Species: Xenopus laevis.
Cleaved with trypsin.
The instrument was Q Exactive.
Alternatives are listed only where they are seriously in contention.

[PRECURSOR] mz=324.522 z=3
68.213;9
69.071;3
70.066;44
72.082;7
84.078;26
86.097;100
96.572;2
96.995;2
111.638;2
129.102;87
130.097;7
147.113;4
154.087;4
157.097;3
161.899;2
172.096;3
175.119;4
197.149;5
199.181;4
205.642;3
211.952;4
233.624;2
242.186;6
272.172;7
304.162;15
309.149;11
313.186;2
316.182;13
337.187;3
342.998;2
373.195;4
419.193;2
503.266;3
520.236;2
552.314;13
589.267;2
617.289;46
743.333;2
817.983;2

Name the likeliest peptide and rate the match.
{"ILKPTDER": "near certain, 99%"}

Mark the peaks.
y1 at 175.12, y2 at 304.16, y3 at 419.19, y4 at 520.24, y5 at 617.29, y5++ at 309.15, y6++ at 373.20, a2 at 199.18, int. LK at 242.19, P immonium at 70.07, L/I immonium at 86.10

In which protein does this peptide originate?
Large ribosomal subunit protein uL15m (mrpl15, Q6AZN4), residues 282 to 289; it is shared, with other genes numbering 1.